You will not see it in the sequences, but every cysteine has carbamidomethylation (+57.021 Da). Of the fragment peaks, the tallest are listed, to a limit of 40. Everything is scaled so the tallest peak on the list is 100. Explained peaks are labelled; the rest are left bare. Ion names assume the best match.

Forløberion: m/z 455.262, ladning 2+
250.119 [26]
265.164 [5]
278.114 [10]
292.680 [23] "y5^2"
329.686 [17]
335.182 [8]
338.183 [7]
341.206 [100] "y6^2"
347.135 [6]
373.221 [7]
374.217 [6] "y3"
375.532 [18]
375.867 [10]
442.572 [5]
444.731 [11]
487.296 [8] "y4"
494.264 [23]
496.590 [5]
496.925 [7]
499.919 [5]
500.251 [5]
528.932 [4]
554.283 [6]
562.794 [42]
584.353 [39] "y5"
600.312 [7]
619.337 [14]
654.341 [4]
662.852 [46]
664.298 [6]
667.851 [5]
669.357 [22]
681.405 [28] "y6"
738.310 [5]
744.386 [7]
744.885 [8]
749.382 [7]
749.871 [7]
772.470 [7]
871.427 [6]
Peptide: LDPPLAQR
Conf.: 0.98
Formula: C40H68N12O12; Calculated mass: 908.5080 Da; Bonds covered: 4 of 7; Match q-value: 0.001; Protein's organism: Myxococcus xanthus; Measured neutral mass: 908.509 Da

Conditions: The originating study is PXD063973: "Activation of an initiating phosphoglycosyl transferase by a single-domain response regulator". The sample analysed here came from Myxococcus xanthus DK 1622. Recorded for this sample: strain: DK1622 background; material: cells. Protease for the digest: trypsin. Instrument = Orbitrap Exploris 480; fragmentation = HCD.